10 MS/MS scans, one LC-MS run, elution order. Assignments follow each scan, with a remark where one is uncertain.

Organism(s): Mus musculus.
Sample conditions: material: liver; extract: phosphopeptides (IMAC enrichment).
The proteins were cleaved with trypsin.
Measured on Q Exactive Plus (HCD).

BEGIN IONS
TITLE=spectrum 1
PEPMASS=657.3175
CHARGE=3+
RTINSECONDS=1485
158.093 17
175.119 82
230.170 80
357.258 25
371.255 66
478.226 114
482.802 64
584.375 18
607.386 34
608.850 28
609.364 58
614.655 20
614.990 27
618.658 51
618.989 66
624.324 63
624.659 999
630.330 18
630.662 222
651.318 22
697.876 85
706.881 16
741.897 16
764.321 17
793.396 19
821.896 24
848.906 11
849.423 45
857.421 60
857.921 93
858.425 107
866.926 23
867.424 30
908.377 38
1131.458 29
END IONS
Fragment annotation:
| m/z | ion |
|---|---|
| 175.119 | y1+ |
| 478.226 | y4+ |
| 764.321 | y8+ |
| 908.377 | y10+ |
| 371.255 | b3++ |
| 158.093 | y1-NH3+ |
| 1131.458 | y13-H3PO4+ |
| 793.396 | y15-H3PO4++ |
| 482.802 | b6-H3PO4++ |
| 697.876 | b12-H3PO4++ |
| 849.423 | b15-H3PO4++ |
| 624.659 | precursor-H3PO4+++ |
| 651.318 | precursor-H2O+++ |
| 230.170 | tag ion |
Peptide call: [TMT6plex]-GPK[TMT6plex]PGS[Phospho]GSGGGDSSER - 90%
Error: -0.1 ppm
Bond coverage: 5 of 15
Residues whose order the peaks leave open: G1-K3, P4-S6, G7-S8, G9-D12, S13-E15

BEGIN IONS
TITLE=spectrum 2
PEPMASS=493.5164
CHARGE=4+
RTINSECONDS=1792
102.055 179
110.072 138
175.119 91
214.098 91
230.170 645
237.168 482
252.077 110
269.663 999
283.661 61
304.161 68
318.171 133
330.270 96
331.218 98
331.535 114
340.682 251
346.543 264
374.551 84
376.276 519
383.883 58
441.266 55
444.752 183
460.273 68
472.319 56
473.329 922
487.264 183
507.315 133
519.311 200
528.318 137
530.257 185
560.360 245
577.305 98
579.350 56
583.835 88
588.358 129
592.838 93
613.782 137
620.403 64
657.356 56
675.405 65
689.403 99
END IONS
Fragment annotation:
| m/z | ion |
|---|---|
| 376.276 | y1+ |
| 473.329 | y2+ |
| 237.168 | y2++ |
| 560.360 | y3+ |
| 689.403 | y4+ |
| 588.358 | y6++ |
| 331.218 | b1+ |
| 577.305 | b6++ |
| 579.350 | y6-H2O++ |
| 528.318 | b6-H3PO4++ |
| 592.838 | b7-H3PO4++ |
| 657.356 | b8-H3PO4++ |
| 102.055 | imm E |
| 230.170 | tag ion |
Peptide call: [TMT6plex]-TSS[Phospho]PNK[TMT6plex]EESPK[TMT6plex] - 75% or [TMT6plex]-TS[Phospho]SPNK[TMT6plex]EESPK[TMT6plex] - 25%
These differ only in where the modification sits.

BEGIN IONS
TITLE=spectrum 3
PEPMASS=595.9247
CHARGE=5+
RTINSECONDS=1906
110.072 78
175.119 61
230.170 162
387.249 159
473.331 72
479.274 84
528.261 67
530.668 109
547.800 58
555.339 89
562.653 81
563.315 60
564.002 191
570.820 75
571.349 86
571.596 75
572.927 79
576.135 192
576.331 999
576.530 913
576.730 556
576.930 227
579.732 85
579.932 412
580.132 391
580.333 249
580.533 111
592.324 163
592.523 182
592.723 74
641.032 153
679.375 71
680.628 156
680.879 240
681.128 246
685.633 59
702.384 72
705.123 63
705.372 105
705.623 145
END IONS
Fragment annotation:
| m/z | ion |
|---|---|
| 473.331 | y2+ |
| 530.668 | y8+++ |
| 641.032 | y11+++ |
| 679.375 | y12+++ |
| 387.249 | b3++ |
| 528.261 | b5++ |
| 479.274 | b5-H3PO4++ |
| 576.331 | precursor-H3PO4^5 |
| 592.324 | precursor-H2O^5 |
| 592.523 | precursor-NH3^5 |
| 230.170 | tag ion |
| 576.530 | precursor-H3PO4^5 M+1 |
| 576.730 | precursor-H3PO4^5 M+2 |
| 576.930 | precursor-H3PO4^5 M+3 |
| 592.723 | precursor-NH3^5 M+1 |
Peptide call: [TMT6plex]-K[TMT6plex]ADS[Phospho]DSEDK[TMT6plex]GEESK[TMT6plex]PK[TMT6plex] - 85% or other - 15%
Error: -0.1 ppm
Bond coverage: 5 of 15
Residues whose order the peaks leave open: K1-D3, S6-D8, K9-K14, P15-K16

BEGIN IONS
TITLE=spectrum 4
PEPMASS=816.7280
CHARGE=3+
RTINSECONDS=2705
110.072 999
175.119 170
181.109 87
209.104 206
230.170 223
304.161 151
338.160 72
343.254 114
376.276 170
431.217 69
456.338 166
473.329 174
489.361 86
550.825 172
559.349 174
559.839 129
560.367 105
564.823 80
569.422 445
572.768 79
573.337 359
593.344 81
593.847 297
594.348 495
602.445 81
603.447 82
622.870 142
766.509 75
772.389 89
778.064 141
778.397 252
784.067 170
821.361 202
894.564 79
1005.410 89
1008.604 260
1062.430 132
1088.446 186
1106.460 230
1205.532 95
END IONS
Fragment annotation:
| m/z | ion |
|---|---|
| 175.119 | y1+ |
| 304.161 | y2+ |
| 821.361 | y7+ |
| 343.254 | b1+ |
| 456.338 | b2+ |
| 569.422 | b3+ |
| 894.564 | b6+ |
| 1008.604 | b7+ |
| 573.337 | b8++ |
| 622.870 | b9++ |
| 1005.410 | y9-H3PO4+ |
| 1106.460 | y10-H3PO4+ |
| 1205.532 | y11-H3PO4+ |
| 564.823 | b8-NH3++ |
| 784.067 | precursor-H3PO4+++ |
| 110.072 | imm H |
| 230.170 | tag ion |
Peptide call: [TMT6plex]-ILLPNNNHVTS[Phospho]DTGETEER - 90% or [TMT6plex]-ILLPNNNHVT[Phospho]SDTGETEER - 5%
These differ only in where the modification sits.
Error: +3.6 ppm
Bond coverage: 10 of 18
Residues whose order the peaks leave open: P4-N6, T10-D12, T13-E17

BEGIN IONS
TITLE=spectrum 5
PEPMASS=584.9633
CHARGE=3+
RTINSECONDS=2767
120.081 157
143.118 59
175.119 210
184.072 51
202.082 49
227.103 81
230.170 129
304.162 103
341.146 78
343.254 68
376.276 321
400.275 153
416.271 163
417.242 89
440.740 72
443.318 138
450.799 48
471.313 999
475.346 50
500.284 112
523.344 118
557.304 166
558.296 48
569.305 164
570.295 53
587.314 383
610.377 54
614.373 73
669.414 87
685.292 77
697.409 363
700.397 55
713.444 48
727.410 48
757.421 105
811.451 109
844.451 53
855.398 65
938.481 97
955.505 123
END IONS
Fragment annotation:
| m/z | ion |
|---|---|
| 175.119 | y1+ |
| 304.162 | y2+ |
| 417.242 | y3+ |
| 685.292 | y5+ |
| 855.398 | y7+ |
| 343.254 | b1+ |
| 400.275 | b2+ |
| 471.313 | b3+ |
| 697.409 | b5+ |
| 811.451 | b6+ |
| 955.505 | b8+ |
| 500.284 | y4-H3PO4+ |
| 587.314 | y5-H3PO4+ |
| 700.397 | y6-H3PO4+ |
| 757.421 | y7-H3PO4+ |
| 844.451 | y8-H3PO4+ |
| 938.481 | b8-NH3+ |
| 443.318 | a3+ |
| 669.414 | a5+ |
| 184.072 | int(NS-H2O) |
| 202.082 | int(NS) |
| 227.103 | int(PE) |
| 341.146 | int(PEN) |
| 230.170 | tag ion |
Peptide call: [TMT6plex]-LGAPENSGIST[Phospho]LER - 80% or [TMT6plex]-LGAPENSGIS[Phospho]TLER - 15%
These differ only in where the modification sits.

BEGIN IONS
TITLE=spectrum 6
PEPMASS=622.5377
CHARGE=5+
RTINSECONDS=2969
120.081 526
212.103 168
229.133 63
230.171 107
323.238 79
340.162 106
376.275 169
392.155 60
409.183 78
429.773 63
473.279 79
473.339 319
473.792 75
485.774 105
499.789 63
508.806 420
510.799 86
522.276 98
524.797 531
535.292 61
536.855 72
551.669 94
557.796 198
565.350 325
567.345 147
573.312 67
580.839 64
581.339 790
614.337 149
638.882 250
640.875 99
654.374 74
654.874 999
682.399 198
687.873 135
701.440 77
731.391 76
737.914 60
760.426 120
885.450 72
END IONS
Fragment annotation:
| m/z | ion |
|---|---|
| 376.275 | y1+ |
| 323.238 | y3++ |
| 522.276 | y7++ |
| 557.796 | y8++ |
| 614.337 | y9++ |
| 687.873 | y10++ |
| 731.391 | y11++ |
| 524.797 | b5++ |
| 581.339 | b6++ |
| 654.874 | b7++ |
| 760.426 | b9++ |
| 429.773 | y6-H3PO4++ |
| 508.806 | y8-H3PO4++ |
| 565.350 | y9-H3PO4++ |
| 638.882 | y10-H3PO4++ |
| 682.399 | y11-H3PO4++ |
| 212.103 | int(PN) |
| 340.162 | int(PNQ) |
| 120.081 | imm F |
| 230.171 | tag ion |
Peptide call: [TMT6plex]-K[TMT6plex]ATC[Carbamidomethyl]ELFPNQSFLASGSS[Phospho]IRK[TMT6plex] - 40% or [TMT6plex]-K[TMT6plex]ATC[Carbamidomethyl]ELFPNQSFLASGS[Phospho]SIRK[TMT6plex] - 30% or [TMT6plex]-K[TMT6plex]ATC[Carbamidomethyl]ELFPNQSFLAS[Phospho]GSSIRK[TMT6plex] - 25%
These differ only in where the modification sits.

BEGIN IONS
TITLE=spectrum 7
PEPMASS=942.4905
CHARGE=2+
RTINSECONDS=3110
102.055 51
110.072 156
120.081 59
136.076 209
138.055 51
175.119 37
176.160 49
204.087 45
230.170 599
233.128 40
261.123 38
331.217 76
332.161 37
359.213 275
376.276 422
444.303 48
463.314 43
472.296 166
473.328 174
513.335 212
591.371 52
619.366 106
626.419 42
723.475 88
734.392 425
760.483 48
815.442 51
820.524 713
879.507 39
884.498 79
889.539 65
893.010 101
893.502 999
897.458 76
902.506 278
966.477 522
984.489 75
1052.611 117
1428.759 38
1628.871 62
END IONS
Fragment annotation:
| m/z | ion |
|---|---|
| 376.276 | y1+ |
| 513.335 | y2+ |
| 626.419 | y3+ |
| 723.475 | y4+ |
| 820.524 | y5+ |
| 359.213 | b1+ |
| 472.296 | b2+ |
| 619.366 | b3+ |
| 734.392 | b4+ |
| 897.458 | b5+ |
| 889.539 | y6-H3PO4+ |
| 1052.611 | y7-H3PO4+ |
| 966.477 | b6-H3PO4+ |
| 331.217 | a1+ |
| 444.303 | a2+ |
| 591.371 | a3+ |
| 893.502 | precursor-H3PO4++ |
| 102.055 | imm E |
| 110.072 | imm H |
| 120.081 | imm F |
| 136.076 | imm Y |
| 230.170 | tag ion |
Peptide call: [TMT6plex]-ELFDYS[Phospho]PPLHK[TMT6plex] - 99%
Error: +1.5 ppm
Bond coverage: 10 of 10
Residues whose order the peaks leave open: none

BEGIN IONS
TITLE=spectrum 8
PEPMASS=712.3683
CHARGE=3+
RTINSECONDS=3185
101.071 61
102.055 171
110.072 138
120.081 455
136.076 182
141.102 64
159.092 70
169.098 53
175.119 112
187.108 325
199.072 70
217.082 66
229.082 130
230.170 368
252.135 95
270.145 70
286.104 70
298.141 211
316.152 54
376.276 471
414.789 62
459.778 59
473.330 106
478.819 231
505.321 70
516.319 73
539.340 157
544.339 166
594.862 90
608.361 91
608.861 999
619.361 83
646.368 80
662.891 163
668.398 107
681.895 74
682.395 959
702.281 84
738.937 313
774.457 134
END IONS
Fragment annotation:
| m/z | ion |
|---|---|
| 414.789 | b4++ |
| 478.819 | b5++ |
| 544.339 | b6++ |
| 608.861 | b7++ |
| 682.395 | b8++ |
| 738.937 | b9++ |
| 774.457 | b10++ |
| 187.108 | y2-H3PO4+ |
| 316.152 | y3-H3PO4+ |
| 199.072 | int(SE-H2O) |
| 217.082 | int(SE) |
| 101.071 | imm Q |
| 102.055 | imm E |
| 120.081 | imm F |
| 230.170 | tag ion |
Peptide call: [TMT6plex]-K[TMT6plex]AAVQMEFLASSES[Phospho]V - 65% or [TMT6plex]-K[TMT6plex]AAVQMEFLASS[Phospho]ESV - 20% or [TMT6plex]-K[TMT6plex]AAVQMEFLAS[Phospho]SESV - 15%
These differ only in where the modification sits.

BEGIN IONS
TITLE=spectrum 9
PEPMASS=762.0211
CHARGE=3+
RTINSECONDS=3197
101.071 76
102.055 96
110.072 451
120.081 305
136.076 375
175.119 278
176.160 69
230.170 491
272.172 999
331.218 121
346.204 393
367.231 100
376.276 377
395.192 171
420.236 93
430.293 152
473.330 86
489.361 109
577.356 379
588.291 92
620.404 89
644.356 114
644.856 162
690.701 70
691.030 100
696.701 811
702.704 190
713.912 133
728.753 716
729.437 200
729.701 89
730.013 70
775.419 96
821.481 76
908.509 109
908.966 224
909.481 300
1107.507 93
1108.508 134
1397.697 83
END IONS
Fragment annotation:
| m/z | ion |
|---|---|
| 175.119 | y1+ |
| 272.172 | y2+ |
| 395.192 | y6++ |
| 331.218 | b1+ |
| 577.356 | b3+ |
| 821.481 | b5+ |
| 908.509 | b6+ |
| 346.204 | y6-H3PO4++ |
| 1397.697 | b10-H3PO4+ |
| 101.071 | imm Q |
| 102.055 | imm E |
| 120.081 | imm F |
| 136.076 | imm Y |
| 230.170 | tag ion |
Peptide call: [TMT6plex]-TVFPFSYQES[Phospho]PPRS[Phospho]PR - 95%
Error: +3.7 ppm
Bond coverage: 7 of 15
Residues whose order the peaks leave open: V2-F3, P4-F5, Y7-S10, P11-S14

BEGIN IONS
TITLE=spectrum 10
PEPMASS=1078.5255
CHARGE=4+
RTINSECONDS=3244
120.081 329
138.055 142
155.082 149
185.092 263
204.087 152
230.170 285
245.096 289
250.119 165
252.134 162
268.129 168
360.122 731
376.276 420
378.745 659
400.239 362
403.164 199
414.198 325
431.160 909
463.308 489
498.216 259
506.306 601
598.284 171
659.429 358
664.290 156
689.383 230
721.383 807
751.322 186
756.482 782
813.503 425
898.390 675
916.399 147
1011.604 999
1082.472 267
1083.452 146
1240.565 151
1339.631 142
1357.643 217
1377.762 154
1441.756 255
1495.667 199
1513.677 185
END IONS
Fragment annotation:
| m/z | ion |
|---|---|
| 376.276 | y1+ |
| 463.308 | y2+ |
| 659.429 | y4+ |
| 756.482 | y5+ |
| 378.745 | y5++ |
| 813.503 | y6+ |
| 1011.604 | y8+ |
| 506.306 | y8++ |
| 1441.756 | y12+ |
| 721.383 | y12++ |
| 498.216 | b2+ |
| 916.399 | b6+ |
| 1513.677 | b12+ |
| 1377.762 | y12-CH4SO+ |
| 689.383 | y12-CH4SO++ |
| 400.239 | b2-H3PO4+ |
| 664.290 | b4-H2O+ |
| 751.322 | b5-H2O+ |
| 898.390 | b6-H2O+ |
| 1082.472 | b8-H2O+ |
| 1495.667 | b12-H2O+ |
| 155.082 | int(PG) |
| 185.092 | int(PS) |
| 245.096 | int(PM[Oxidation]) |
| 252.134 | int(PPG) |
| 360.122 | int(PM[Oxidation]D) |
| 414.198 | int(PSTQ) |
| 431.160 | int(PM[Oxidation]DA) |
| 598.284 | int(PSPSTQ) |
| 120.081 | imm F |
| 230.170 | tag ion |
Peptide call: [TMT6plex]-TS[Phospho]PSSFPSPSTQPPGPSWTATFDTVPM[Oxidation]DAPTGPPVSK[TMT6plex] - 80% or [TMT6plex]-T[Phospho]SPSSFPSPSTQPPGPSWTATFDTVPM[Oxidation]DAPTGPPVSK[TMT6plex] - 10%
These differ only in where the modification sits.